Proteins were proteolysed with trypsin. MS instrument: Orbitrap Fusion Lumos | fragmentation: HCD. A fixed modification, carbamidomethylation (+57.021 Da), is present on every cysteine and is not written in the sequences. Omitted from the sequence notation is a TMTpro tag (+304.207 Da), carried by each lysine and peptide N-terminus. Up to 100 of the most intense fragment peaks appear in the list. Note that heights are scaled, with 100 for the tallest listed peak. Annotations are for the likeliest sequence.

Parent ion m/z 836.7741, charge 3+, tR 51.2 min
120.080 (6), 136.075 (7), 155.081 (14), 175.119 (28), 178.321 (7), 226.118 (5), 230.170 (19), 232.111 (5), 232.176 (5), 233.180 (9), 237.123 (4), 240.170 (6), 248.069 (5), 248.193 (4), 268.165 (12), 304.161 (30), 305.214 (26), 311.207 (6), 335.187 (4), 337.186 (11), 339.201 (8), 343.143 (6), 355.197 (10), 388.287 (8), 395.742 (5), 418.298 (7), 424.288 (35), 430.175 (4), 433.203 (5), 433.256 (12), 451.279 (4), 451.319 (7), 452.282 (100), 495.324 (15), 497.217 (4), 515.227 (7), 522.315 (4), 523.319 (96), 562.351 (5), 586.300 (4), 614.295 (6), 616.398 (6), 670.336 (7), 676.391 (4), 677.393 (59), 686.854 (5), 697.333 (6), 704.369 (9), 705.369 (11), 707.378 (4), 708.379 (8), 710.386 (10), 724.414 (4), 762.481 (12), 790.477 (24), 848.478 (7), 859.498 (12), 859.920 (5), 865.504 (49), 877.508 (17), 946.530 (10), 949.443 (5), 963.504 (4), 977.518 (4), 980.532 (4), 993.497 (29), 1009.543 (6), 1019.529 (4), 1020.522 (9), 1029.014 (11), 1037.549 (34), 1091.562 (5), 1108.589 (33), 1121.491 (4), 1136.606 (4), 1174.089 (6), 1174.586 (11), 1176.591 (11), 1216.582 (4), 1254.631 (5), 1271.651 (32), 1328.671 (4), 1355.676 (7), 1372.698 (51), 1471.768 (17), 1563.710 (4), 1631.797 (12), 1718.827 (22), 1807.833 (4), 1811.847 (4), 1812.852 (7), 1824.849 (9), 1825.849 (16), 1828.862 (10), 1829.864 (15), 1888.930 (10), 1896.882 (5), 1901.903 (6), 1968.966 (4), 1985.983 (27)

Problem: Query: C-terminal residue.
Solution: It is arginine (R).

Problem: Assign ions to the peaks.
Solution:
m/z 175.119: y1
m/z 304.161: y2
m/z 433.203: y3
m/z 865.504: y4
m/z 433.256: y4++
m/z 980.532: y5
m/z 1108.589: y7
m/z 1271.651: y8
m/z 1372.698: y9
m/z 686.854: y9++
m/z 1631.797: y11
m/z 1718.827: y12
m/z 859.920: y12++
m/z 1888.930: y14
m/z 1985.983: y15
m/z 993.497: y15++
m/z 1029.014: y16++
m/z 452.282: b1
m/z 523.319: b2
m/z 677.393: b4
m/z 790.477: b5
m/z 877.508: b6
m/z 1136.606: b8
m/z 848.478: y4-NH3
m/z 963.504: y5-NH3
m/z 1020.522: y6-NH3
m/z 1091.562: y7-NH3
m/z 1254.631: y8-NH3
m/z 1355.676: y9-NH3
m/z 1968.966: y15-NH3
m/z 859.498: b6-H2O
m/z 1019.529: b7-H2O
m/z 424.288: a1
m/z 495.324: a2
m/z 762.481: a5
m/z 155.081: int PG
m/z 226.118: int APG
m/z 248.069: int SC
m/z 268.165: int PGL
m/z 339.201: int APGL
m/z 355.197: int PGLS
m/z 515.227: int PGLSC
m/z 562.351: int KE
m/z 614.295: int PGLSCV
m/z 676.391: int AGDK
m/z 120.080: immonium F
m/z 136.075: immonium Y
m/z 305.214: tag ion

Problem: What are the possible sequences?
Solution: FAPGLSCVTYAGDKEER (99%)

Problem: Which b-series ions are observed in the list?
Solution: b1, b2, b4, b5, b6 and b8.

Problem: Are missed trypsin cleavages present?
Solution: missed=1; after K14.